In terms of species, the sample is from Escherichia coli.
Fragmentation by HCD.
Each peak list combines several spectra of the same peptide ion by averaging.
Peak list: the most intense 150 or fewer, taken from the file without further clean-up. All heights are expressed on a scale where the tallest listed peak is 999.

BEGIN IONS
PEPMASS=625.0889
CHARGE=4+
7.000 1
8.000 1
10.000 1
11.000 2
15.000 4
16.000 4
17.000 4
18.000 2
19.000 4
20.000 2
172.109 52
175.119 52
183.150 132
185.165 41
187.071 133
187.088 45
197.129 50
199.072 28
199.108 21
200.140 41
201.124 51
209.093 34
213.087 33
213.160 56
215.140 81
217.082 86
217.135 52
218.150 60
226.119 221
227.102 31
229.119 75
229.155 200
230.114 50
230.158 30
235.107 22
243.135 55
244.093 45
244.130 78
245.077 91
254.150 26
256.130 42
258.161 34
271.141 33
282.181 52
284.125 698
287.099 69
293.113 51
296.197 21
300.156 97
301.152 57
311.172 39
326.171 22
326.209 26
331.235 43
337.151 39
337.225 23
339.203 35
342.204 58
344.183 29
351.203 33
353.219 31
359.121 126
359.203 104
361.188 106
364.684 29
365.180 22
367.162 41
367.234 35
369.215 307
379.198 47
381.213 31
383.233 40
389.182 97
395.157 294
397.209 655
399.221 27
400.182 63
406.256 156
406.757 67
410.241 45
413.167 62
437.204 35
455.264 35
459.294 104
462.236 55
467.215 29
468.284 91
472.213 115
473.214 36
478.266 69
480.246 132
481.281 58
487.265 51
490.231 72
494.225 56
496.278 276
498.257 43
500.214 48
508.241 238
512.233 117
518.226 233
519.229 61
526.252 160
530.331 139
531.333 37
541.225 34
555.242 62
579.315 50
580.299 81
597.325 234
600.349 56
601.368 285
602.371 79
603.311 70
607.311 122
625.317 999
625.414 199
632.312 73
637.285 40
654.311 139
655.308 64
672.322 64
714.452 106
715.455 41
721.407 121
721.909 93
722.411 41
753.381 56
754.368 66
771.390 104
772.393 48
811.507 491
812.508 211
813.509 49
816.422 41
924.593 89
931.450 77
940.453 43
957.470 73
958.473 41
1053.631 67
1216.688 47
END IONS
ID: DENITVVWVPGAYELPLAAGALAK, 99%
Calculated monoisotopic mass: 2496.3264 Da
Protein match: 6,7-dimethyl-8-ribityllumazine synthase (ribE, P61714)
Residues the ladder does not order: D1-E2, I4-V6, P10-A12, G20-A21, A23-K24
Peak annotations: y2-H2O 200.14, y2-NH3 201.12, a2 217.08, y2 218.15, internal PGA 226.12, b2 245.08, internal VPG 254.15, internal AAGA 271.14, internal PLA 282.18, y3 331.24, internal PLAA 353.22, b3 359.12, internal PGAY 389.18, y9^2 406.26, y9^2 M+1 406.76, internal PLAAG 410.24, y5 459.29, internal PLAAGA 481.28, internal PGAYE 518.23, internal PGAYE M+1 519.23, y6 530.33, y6 M+1 531.33, b5-H2O 555.24, y7 601.37, y7 M+1 602.37, b6-H2O 654.31, b6-H2O M+1 655.31, b6 672.32, y8 714.45, y8 M+1 715.46, y15^2 721.41, y15^2 M+1 721.91, y15^2 M+2 722.41, b7-H2O 753.38, b7-NH3 754.37, b7 771.39, b7 M+1 772.39, y9 811.51, y9 M+1 812.51, y9 M+2 813.51, y10 924.59, b8 957.47, b8 M+1 958.47, y11 1053.63, y12 1216.69